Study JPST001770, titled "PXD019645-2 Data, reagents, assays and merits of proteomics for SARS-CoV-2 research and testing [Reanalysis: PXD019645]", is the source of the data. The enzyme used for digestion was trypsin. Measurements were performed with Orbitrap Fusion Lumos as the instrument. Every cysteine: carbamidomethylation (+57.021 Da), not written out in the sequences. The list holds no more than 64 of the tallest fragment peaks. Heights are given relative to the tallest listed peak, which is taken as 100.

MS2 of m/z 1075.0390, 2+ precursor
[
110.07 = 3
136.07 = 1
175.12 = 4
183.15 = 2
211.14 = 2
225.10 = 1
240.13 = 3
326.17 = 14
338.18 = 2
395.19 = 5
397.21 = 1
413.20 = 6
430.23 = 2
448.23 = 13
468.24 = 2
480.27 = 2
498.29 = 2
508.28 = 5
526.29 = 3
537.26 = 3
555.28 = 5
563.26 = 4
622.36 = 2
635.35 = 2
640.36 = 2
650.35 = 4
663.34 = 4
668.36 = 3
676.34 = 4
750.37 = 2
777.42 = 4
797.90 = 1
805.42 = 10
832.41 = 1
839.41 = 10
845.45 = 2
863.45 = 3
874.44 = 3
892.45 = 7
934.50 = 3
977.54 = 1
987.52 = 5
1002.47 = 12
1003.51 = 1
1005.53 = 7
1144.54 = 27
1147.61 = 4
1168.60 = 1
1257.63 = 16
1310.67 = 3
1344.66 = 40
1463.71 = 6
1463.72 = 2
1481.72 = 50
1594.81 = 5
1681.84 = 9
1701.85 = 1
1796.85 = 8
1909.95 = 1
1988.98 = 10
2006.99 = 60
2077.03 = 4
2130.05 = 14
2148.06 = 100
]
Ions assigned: 110.07 = immonium H, 136.07 = immonium Y, 175.12 = y1, 183.15 = internal PL-CO, 211.14 = internal PL, 225.10 = internal HS, 240.13 = b3, 326.17 = internal PLD, 338.18 = internal SIH, 397.21 = internal APLD, 413.20 = internal PLDS, 448.23 = y3, 468.24 = b5, 526.29 = internal PLDSI, 537.26 = b6-H2O, 555.28 = b6, 563.26 = y4, 640.36 = a7, 650.35 = b7-H2O, 663.34 = internal PLDSIH, 668.36 = b7, 676.34 = y5, 777.42 = a8, 797.90 = y13++, 805.42 = b8, 832.41 = y14-H2O++, 839.41 = y6, 874.44 = b9-H2O, 892.45 = b9, 977.54 = a10, 987.52 = b10-H2O, 1002.47 = y7, 1005.53 = b10, 1144.54 = y9, 1147.61 = b12, 1257.63 = y10, 1310.67 = b13, 1344.66 = y11, 1463.71 = y12-H2O, 1481.72 = y12, 1594.81 = y13, 1681.84 = y14, 1701.85 = b16, 1796.85 = y15, 1909.95 = y16, 1988.98 = y17-H2O, 2006.99 = y17
Peptide call: AAPLDSIHSLAAYYIDCIR
Chance of being right: 0.99
Formula: C96H149N25O29S; Monoisotopic mass: 2148.0674 Da; Precursor mass error: -1.8 ppm; Explained intensity: 72%; Bonds covered: 15 of 18